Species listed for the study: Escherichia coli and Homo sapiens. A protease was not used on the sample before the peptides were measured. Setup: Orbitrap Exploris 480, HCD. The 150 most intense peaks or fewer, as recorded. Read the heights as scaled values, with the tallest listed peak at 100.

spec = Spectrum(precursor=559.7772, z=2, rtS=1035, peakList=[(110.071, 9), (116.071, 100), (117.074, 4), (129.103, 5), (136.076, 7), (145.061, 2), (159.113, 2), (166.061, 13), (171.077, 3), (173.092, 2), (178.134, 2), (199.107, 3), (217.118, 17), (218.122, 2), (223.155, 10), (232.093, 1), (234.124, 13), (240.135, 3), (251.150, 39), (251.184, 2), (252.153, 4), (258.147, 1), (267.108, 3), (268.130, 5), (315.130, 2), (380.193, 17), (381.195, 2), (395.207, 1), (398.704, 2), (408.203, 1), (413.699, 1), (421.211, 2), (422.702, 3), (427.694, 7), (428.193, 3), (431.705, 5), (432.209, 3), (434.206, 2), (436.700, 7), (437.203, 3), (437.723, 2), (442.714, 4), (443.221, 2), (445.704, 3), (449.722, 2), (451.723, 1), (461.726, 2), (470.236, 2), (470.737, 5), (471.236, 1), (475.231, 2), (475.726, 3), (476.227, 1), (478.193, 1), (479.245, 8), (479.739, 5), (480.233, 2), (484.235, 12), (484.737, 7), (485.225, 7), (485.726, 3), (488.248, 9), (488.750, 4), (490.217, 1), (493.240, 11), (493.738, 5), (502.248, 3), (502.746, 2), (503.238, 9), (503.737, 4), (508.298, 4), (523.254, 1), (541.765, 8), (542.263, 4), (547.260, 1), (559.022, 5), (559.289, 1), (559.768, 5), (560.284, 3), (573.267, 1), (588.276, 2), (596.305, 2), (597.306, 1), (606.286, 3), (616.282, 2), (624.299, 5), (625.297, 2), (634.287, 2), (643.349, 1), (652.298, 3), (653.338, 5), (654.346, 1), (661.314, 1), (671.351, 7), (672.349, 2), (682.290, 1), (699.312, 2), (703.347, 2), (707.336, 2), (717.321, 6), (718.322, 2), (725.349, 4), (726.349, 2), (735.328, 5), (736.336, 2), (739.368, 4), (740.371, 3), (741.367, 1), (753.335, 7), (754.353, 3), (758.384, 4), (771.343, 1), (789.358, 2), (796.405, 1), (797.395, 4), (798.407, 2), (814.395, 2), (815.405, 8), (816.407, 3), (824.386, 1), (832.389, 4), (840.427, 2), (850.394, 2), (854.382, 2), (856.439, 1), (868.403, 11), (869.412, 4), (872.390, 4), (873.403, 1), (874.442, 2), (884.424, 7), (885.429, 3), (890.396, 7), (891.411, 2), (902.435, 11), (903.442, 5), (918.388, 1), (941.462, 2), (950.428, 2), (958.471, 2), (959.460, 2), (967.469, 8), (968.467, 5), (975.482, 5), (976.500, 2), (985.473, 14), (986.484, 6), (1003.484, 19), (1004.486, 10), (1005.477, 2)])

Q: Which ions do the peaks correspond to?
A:
116.071  y1
251.150  b2
1003.484  b9
380.193  b3
217.118  y2
985.473  b9-H2O
868.403  y8
902.435  b8
493.240  b9-H2O^2
1004.486  b9 iso1
223.155  a2
110.071  Imm-H
503.238  y9^2
815.405  b7
884.424  b8-H2O
136.076  Imm-Y
671.351  b5
986.484  b9-H2O iso1
903.442  b8 iso1
653.338  b5-H2O
493.738  b9-H2O^2 iso1
758.384  b6
869.412  y8 iso1
503.737  y9^2 iso1
117.074  y1 iso1
252.153  b2 iso1
739.368  y7
442.714  b8-H2O^2
797.395  b7-H2O
885.429  b8-H2O iso1
740.371  y7 iso1
199.107  y2-H2O
267.108  internal-HE
240.135  internal-EK-H2O
816.407  b7 iso1
502.248  b9^2
145.061  internal-SG
672.349  b5 iso1
850.394  y8-H2O
421.211  internal-EKY
218.122  y2 iso1
874.442  a8
502.746  b9^2 iso1
381.195  b3 iso1
451.723  b8^2
654.346  b5-H2O iso1
232.093  internal-SGS
258.147  internal-EK
408.203  b7^2
741.367  y7 iso2
395.207  internal-HEK

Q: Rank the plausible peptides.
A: LHEKYSGSTP 0.99

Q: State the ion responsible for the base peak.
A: The peak at m/z 116.071 is assigned to y1, which represents the last residue (P), charge 1+.

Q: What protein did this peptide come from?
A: Proteasome subunit beta type-5 (PSMB5, P28074, Homo sapiens), residues 254 to 263.